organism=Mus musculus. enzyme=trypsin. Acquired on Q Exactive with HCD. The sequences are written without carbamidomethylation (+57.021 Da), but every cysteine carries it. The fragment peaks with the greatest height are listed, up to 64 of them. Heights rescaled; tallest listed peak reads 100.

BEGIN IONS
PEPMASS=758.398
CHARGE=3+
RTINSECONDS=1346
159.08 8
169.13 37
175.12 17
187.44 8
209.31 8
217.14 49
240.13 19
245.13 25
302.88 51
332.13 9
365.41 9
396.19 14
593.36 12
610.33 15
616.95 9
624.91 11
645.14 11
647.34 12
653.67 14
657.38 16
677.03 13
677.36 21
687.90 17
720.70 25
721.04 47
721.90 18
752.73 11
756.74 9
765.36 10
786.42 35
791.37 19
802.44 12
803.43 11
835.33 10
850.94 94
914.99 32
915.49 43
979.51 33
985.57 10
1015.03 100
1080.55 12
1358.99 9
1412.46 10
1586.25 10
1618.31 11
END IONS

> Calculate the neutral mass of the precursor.
Neutral mass: 2272.172 Da; formula: (m/z − 1.00728) × 3.

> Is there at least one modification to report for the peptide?
Negative.

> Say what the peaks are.
175.12: y1; 217.14: a2; 245.13: b2; 332.13: int(MAE); 657.38: y11²⁺; 677.03: y17³⁺; 677.36: y17³⁺+i; 720.70: y18³⁺; 721.04: y18³⁺+i; 721.90: y12²⁺; 752.73: parent-NH3³⁺; 786.42: y13²⁺; 802.44: y7; 850.94: y14²⁺; 914.99: y15²⁺; 915.49: y15²⁺+i; 979.51: y16²⁺; 1015.03: y17²⁺; 1080.55: y18²⁺

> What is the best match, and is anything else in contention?
#1 IMAEKEEEELLRPVTTTQR [99%]